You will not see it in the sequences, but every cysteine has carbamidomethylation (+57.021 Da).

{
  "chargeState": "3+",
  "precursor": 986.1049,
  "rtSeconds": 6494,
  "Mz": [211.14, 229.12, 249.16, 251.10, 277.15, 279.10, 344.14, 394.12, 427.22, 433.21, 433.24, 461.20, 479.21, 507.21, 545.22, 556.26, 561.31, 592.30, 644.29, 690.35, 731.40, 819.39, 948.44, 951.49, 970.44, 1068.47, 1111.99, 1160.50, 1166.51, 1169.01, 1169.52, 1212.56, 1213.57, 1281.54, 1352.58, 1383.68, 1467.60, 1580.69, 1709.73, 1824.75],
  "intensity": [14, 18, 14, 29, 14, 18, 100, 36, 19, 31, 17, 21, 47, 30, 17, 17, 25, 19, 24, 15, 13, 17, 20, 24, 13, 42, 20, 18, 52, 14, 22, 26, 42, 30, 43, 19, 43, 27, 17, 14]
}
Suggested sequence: LDDYLNSPLTDEIDADSMEEEKGSNR (0.99)
Mods: none
Elemental formula: C121H190N32O52S
Theoretical neutral mass: 2955.2928 Da
Explained intensity: 77%
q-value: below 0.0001
Species: Dicentrarchus labrax
Neutral mass: 2955.293 Da
Residues whose order the peaks leave open: L1-D2, P8-T10, S17-M18, G23-R26
Annotation: 344.14 b3 | 1166.51 y10 | 479.21 a4 | 1467.60 y13 | 1352.58 y12 | 1068.47 y19 2+ | 394.12 internal-DDY | 433.21 y4 | 507.21 b4 | 1281.54 y11 | 251.10 internal-DY-CO | 1580.69 y14 | 561.31 y5 | 1169.52 y21 2+ isotope | 948.44 y8 | 1111.99 y20 2+ | 427.22 internal-PLTD | 229.12 b2 | 279.10 internal-DY | 1160.50 y21-NH3 2+ | 556.26 internal-PLTDE | 1709.73 y15 | 819.39 y7 | 690.35 y6 | 1824.75 y16 | 277.15 internal-YL | 249.16 internal-YL-CO | 211.14 internal-PL | 1169.01 y21 2+

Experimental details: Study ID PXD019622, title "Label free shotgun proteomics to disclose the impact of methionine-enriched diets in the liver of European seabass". Taxon: Dicentrarchus labrax. The sample: material: liver; time: 85 days of feeding. The protein sample was treated with trypsin for digestion. Run on Q Exactive.